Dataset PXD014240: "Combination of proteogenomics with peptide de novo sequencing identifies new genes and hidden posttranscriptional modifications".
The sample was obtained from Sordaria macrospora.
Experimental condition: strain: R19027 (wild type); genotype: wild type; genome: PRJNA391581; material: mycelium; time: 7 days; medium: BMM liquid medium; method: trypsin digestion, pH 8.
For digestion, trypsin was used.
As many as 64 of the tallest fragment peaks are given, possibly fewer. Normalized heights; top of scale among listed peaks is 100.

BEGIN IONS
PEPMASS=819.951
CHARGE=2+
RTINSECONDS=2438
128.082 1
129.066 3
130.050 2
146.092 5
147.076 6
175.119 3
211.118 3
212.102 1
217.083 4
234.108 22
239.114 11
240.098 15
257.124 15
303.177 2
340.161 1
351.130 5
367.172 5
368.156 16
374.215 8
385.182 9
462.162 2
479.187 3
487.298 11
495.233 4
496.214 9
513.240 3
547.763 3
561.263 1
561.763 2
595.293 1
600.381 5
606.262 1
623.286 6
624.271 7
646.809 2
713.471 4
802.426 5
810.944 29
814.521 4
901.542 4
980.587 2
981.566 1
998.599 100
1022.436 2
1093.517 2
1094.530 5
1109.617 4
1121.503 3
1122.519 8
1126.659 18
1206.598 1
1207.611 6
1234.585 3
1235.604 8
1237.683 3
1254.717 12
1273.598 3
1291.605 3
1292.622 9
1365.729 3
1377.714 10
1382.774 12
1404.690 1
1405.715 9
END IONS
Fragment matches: 175.119 (y1), 303.177 (y2), 374.215 (y3), 487.298 (y4), 600.381 (y5), 713.471 (y6), 814.521 (y7), 901.542 (y8), 998.599 (y9), 1126.659 (y10), 1254.717 (y11), 1382.774 (y12), 257.124 (b2), 385.182 (b3), 513.240 (b4), 980.587 (y9-H2O), 981.566 (y9-NH3), 1237.683 (y11-NH3), 239.114 (b2-H2O), 240.098 (b2-NH3), 367.172 (b3-H2O), 368.156 (b3-NH3), 495.233 (b4-H2O), 496.214 (b4-NH3), 623.286 (b5-H2O), 624.271 (b5-NH3), 810.944 (precursor-H2O^2+)
Suggested sequence: QQQQQPSTLILAQR [0.99]
PTMs: none
Elemental formula: C69H119N23O23
Share of listed intensity explained: 67%
Backbone bonds with an ion: 12 of 13
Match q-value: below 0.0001
Source protein: Hikeshi-like domain-containing protein (SMACR_03805, A0A8S9A0E3)
Position in protein: 164-177
Stretches of unproven order: none